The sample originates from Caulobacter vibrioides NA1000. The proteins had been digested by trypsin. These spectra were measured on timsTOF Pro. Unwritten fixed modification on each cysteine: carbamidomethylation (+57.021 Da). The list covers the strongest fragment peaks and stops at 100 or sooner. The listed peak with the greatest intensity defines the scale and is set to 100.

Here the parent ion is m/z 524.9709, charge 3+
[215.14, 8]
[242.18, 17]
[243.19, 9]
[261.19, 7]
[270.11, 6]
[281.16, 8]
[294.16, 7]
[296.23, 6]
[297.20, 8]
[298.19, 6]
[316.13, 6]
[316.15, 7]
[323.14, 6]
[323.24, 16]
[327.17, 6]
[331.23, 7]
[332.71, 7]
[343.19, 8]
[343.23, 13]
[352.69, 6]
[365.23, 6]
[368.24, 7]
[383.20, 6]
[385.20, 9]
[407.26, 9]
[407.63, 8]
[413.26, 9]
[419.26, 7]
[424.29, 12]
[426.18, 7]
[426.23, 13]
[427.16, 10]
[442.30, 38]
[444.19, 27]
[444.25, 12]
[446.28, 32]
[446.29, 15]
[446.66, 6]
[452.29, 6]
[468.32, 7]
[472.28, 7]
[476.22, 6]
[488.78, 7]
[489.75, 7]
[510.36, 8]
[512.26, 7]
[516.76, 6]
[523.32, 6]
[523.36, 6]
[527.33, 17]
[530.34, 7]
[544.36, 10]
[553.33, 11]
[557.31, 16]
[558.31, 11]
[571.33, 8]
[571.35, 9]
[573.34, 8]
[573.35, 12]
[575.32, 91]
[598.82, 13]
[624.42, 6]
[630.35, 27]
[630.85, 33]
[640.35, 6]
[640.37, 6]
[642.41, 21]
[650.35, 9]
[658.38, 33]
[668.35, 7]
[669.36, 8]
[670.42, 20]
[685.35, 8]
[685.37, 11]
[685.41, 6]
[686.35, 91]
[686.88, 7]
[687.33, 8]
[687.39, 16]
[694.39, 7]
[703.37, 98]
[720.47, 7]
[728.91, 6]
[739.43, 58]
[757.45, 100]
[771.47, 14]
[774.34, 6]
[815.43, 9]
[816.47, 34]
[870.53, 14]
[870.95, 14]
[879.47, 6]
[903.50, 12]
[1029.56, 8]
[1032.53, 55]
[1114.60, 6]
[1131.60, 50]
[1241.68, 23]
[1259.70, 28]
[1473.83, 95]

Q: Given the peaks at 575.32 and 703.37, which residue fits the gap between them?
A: Gap of 128.05 observed, consistent with residue mass 128.06 for glutamine (Q).

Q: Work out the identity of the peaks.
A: int(TL) = 215.14; int(EW) = 316.13; int(VES) = 316.15; y5-H2O²⁺ = 343.19; b4-H2O = 424.29; b4 = 442.30; int(QEW) = 444.19; int(KVES) = 444.25; y3 = 446.28; b5-H2O = 523.36; y4-H2O = 557.31; y4 = 575.32; y10²⁺ = 630.35; y10²⁺ 13C = 630.85; a6 = 642.41; b6 = 670.42; y5-H2O = 685.37; y5-NH3 = 686.35; y5 = 703.37; y12-NH3²⁺ = 728.91; b7-H2O = 739.43; b7 = 757.45; y6 = 816.47; b8 = 870.53; y7 = 903.50; y8 = 1032.53; y9 = 1131.60; y10-H2O = 1241.68; y10 = 1259.70; y12 = 1473.83

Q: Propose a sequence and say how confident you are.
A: VTLKVESIQEWLK (99%)

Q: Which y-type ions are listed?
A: y3, y4, y5, y6, y7, y8, y9, y10 and y12.